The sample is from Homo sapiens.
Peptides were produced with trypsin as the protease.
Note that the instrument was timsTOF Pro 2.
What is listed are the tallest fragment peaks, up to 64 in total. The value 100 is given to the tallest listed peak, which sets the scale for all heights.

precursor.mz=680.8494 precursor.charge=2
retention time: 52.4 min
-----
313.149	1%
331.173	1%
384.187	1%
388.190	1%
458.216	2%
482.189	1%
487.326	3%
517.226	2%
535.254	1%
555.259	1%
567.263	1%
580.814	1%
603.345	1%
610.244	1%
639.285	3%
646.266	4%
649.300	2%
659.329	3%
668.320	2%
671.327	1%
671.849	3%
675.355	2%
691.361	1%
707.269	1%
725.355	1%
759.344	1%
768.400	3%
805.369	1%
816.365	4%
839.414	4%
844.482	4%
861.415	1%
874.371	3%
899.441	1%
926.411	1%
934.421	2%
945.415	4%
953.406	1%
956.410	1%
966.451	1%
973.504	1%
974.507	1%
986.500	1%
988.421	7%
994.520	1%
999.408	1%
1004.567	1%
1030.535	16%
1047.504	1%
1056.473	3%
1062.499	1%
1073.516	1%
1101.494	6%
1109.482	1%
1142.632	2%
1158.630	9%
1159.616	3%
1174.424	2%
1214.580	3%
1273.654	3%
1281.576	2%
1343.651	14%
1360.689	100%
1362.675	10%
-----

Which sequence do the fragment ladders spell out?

A neutral mass of 1359.684 Da follows from the precursor at m/z 680.8494 with charge 2+.

y series (read from the C-terminus; start 19.018, water plus a proton):
y? 487.326: +468.308 = an unresolved gap
y? 844.482: +357.156 = an unresolved gap
y? 1030.535: +186.053 = possibly A + D, or E + G (order not shown)
y? 1158.630: +128.095 = K
y? 1273.654: +115.024 = D
Remaining mass between the last y ion and MH+: 87.04 = S

We read the b series from the N-terminus, starting from a proton (1.007):
b? 388.190: +387.183 = an unresolved gap
b? 517.226: +129.036 = E
b? 646.266: +129.040 = E
b? 759.344: +113.078 = L/I
b? 874.371: +115.027 = D
b? 988.421: +114.050 = N
b? 1101.494: +113.073 = L/I
b? 1214.580: +113.086 = L/I
From: last b ion; to: whole peptide (MH+ - H2O); difference: 128.10 = K

b 388.190 plus y 1030.535 differs from the neutral mass plus two protons by 57.03 = G

Matched to SDKGEELDNLIK, 1359.688 Da calc. The steps do not tell L from I, so the letters chosen there are not shown by the ladders.

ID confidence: 99%
Fragment matches:
313.15,b3-H2O
388.19,b4
487.33,y4
517.23,b5
646.27,b6
671.85,parent-H2O^2
759.34,b7
844.48,y7
874.37,b8
973.50,y8
974.51,y8 isotope
988.42,b9
1030.54,y9
1101.49,b10
1158.63,y10
1214.58,b11
1273.65,y11
1360.69,parent